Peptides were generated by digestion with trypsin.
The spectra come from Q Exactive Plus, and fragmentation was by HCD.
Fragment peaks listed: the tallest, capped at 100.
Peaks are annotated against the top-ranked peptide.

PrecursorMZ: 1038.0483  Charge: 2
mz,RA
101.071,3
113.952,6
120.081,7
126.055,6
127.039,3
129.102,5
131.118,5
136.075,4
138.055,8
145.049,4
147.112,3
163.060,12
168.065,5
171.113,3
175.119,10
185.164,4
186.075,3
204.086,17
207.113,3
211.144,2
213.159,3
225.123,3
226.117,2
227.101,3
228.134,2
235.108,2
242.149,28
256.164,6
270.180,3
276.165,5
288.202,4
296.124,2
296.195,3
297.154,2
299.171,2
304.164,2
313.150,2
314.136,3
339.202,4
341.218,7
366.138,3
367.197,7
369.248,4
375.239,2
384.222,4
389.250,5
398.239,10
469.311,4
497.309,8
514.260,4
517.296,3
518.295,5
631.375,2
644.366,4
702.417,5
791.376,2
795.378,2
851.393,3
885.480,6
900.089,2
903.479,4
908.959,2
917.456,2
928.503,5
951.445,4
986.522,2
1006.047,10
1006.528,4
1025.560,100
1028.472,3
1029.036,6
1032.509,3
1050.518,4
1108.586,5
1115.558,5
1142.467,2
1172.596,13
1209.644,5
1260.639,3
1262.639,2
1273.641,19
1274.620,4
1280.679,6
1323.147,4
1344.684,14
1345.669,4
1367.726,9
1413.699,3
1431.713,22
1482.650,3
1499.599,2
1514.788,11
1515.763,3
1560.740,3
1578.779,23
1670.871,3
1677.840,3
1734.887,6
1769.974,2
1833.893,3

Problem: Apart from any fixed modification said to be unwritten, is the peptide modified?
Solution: Yes. Modification(s): oxidation on M10.

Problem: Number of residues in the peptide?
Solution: Length: 19 residues.

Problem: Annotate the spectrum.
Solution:
175.12 → y1 +R
276.17 → y2 +T
389.25 → y3 +I
518.30 → y4 +E
631.38 → y5 +L
702.42 → y6 +A
928.50 → y8 +PE
1025.56 → y9 +P
1172.60 → y10 +M(ox)
1273.64 → y11 +T
1344.68 → y12 +A
1431.71 → y13 +S
1578.78 → y14 +F
1677.84 → y15 +V
242.15 → b2 +LQ
341.22 → b3 +V
398.24 → b4 +G
497.31 → b5 +V
1050.52 → b10
1209.64 → y11-CH4SO
1280.68 → y12-CH4SO
1413.70 → y13-H2O
1514.79 → y14-CH4SO
1670.87 → y16-CH4SO
908.96 → y17-NH3^2+
225.12 → b2-NH3
885.48 → b9-H2O
986.52 → b10-CH4SO
1032.51 → b10-H2O
469.31 → a5
1006.05 → p-CH4SO^2+
1029.04 → p-H2O^2+
207.11 → int(FS-CO)
227.10 → int(PE)
228.13 → int(QV)
235.11 → int(FS)
256.16 → int(VGV)
304.16 → int(GVF)
384.22 → int(QVGV)
101.07 → immonium Q
120.08 → immonium F

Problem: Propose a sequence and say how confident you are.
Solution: LQVGVFSATM(ox)PPEALEITR [very strong, 99%]

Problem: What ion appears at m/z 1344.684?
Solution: The signal at m/z 1344.684 is annotated y12: the last 12 residues (ATMPPEALEITR), charge 1+.

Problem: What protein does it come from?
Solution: RNA helicase (AXG93_3661s1020, A0A176VKJ8), residues 262 to 280.

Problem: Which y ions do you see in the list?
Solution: y1, y2, y3, y4, y5, y6, y8, y9, y10, y11, y12, y13, y14 and y15.

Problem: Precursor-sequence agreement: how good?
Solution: The mass error is +2.5 ppm, as the calculated m/z is 1038.0457.